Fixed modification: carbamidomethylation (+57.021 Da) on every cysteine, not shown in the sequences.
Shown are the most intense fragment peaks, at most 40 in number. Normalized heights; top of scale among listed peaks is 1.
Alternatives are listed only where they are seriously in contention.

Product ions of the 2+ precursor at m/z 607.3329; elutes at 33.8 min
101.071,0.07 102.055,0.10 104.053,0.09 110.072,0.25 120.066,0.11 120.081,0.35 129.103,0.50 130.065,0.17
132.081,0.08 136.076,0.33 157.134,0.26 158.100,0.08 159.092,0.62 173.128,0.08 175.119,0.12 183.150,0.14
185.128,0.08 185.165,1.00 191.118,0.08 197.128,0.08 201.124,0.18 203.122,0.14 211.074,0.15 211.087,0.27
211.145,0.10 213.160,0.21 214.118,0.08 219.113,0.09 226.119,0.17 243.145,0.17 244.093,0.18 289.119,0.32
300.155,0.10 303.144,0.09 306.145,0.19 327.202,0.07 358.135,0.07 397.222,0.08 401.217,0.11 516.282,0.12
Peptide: LVNENKPIWT (confident, 98%)
Error: +0.8 ppm | Explained intensity: 36% | Observed mass: 1212.651 Da | Specificity: one end was not made by the enzyme | Residues whose order the peaks leave open: L1-V2, E4-K6, P7-I8
Assignments: 102.055 -> y1-H2O, 120.066 -> y1, 159.092 -> imm W, 185.165 -> a2, 213.160 -> b2, 306.145 -> y2, 327.202 -> b3, 358.135 -> internal NEN, 397.222 -> internal PIW, 401.217 -> y3-H2O, 516.282 -> y4

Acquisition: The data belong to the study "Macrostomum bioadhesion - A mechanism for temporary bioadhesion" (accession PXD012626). Material from Macrostomum lignano was analysed. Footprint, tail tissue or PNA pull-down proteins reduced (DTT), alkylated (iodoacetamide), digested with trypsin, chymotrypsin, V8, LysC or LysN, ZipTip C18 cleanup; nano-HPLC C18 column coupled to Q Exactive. Experimental condition: strain: DV1. The enzyme used for digestion was trypsin. The peptide ions were fragmented by HCD; the mass spectrometer was Q Exactive.